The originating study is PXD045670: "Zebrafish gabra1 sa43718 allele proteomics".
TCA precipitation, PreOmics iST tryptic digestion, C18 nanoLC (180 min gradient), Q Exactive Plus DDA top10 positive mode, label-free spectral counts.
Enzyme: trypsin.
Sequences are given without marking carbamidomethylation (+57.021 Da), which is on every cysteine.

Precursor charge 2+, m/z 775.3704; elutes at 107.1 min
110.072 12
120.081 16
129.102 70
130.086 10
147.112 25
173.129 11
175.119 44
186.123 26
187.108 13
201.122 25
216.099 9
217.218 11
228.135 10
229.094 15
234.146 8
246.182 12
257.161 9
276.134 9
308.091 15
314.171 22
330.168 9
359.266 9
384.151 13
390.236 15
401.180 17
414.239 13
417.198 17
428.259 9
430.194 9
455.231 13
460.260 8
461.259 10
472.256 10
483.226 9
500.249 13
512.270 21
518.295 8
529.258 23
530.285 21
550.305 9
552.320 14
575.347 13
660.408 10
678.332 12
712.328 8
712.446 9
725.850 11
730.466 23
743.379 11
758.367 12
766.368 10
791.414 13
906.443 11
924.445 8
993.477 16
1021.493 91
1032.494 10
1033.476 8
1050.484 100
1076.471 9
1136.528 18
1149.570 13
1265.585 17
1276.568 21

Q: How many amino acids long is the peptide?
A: It has 15 residues.

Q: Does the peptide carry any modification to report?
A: No, none.

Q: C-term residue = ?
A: Lysine, i.e. K.

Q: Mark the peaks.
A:
y1+	147.11
y2+	246.18
y4+	390.24
y5+	518.30
y6+	678.33
y7+	791.41
y8+	906.44
y9+	993.48
y10+	1050.48
y11+	1149.57
b4+	401.18
b5+	500.25
y1-H2O+	129.10
y1-NH3+	130.09
y10-H2O+	1032.49
y10-NH3+	1033.48
b4-NH3+	384.15
b5-NH3+	483.23
a5+	472.26
precursor-H2O++	766.37

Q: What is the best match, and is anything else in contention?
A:
1) ATNNVGSDLCQGSVK | 99%
Another precursor seems to contribute: VGKEDPSSAEFVER (2+, m/z 775.38): y1+ 175.12, b4+ 414.24, y4+ 550.31, y8+ 924.45, y10+ 1136.53